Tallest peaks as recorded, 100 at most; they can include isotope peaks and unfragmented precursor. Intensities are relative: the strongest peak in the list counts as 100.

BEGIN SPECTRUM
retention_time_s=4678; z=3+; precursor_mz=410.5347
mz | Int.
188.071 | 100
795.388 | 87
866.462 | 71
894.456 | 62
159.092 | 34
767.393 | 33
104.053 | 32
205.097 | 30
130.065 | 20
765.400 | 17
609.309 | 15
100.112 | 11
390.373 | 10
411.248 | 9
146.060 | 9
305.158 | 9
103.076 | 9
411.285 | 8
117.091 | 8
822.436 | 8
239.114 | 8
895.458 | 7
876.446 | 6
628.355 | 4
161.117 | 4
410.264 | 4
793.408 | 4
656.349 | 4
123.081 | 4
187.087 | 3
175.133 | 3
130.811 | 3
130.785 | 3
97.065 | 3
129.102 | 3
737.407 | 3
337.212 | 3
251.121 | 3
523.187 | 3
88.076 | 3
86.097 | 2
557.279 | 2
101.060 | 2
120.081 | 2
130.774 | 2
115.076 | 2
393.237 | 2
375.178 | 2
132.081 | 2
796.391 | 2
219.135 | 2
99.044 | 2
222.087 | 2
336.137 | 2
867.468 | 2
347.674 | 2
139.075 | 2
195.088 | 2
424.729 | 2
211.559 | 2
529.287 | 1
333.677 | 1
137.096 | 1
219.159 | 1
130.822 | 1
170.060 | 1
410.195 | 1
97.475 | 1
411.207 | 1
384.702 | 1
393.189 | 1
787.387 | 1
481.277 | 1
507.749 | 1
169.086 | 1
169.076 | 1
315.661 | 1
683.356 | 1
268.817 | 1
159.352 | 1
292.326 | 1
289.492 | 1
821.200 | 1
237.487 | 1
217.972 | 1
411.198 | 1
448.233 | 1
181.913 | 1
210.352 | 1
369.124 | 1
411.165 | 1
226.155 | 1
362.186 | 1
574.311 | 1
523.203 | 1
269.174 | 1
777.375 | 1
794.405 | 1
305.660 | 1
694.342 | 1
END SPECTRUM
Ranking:
#1 THVRDWVMW	99%
Mods: none
Molecular formula: C57H80N16O13S
Theoretical neutral mass: 1228.5811 Da
Precursor error: +0.9 ppm
Bond coverage: 5 of 8
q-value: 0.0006
Protein match: Protein C-ets-1 (ETS1, P14921)
Position in protein: 75-83
Protein's organism: Homo sapiens
Measured neutral mass: 1228.582 Da
Residues the ladder does not order: T1-H2, V3-D5
Fragment annotation: immonium M (104.05), immonium W (159.09), y1-H2O (187.09), y1 (205.10), b2 (239.11), b5(2+) (305.16), b5(2+)+i (305.66), y2 (336.14), internal HVR (393.24), internal VRDW (557.28), b5 (609.31), a6 (767.39), b6-H2O (777.38), b6 (795.39), b6+i (796.39), a7 (866.46), a7+i (867.47), b7-H2O (876.45), b7 (894.46), b7+i (895.46)

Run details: Species: Homo sapiens. Proteogenomic study of the MHC class I immunopeptidome of primary non-small cell lung cancer tumors, using sample-specific RNA-seq databases to identify MHC I-associated peptides and classify them as mutated or unmutated tumor antigens. All runs are tumor samples from individual patients, some injected twice, with no treatment or control groups. Recorded for this sample: material: lung tumor tissue; clinical group: non-small cell lung carcinoma; extract: MHC class I immunoprecipitation (W6/32), eluted peptides. Prep note: protease digestion skipped. Acquisition instrument: orbitrap.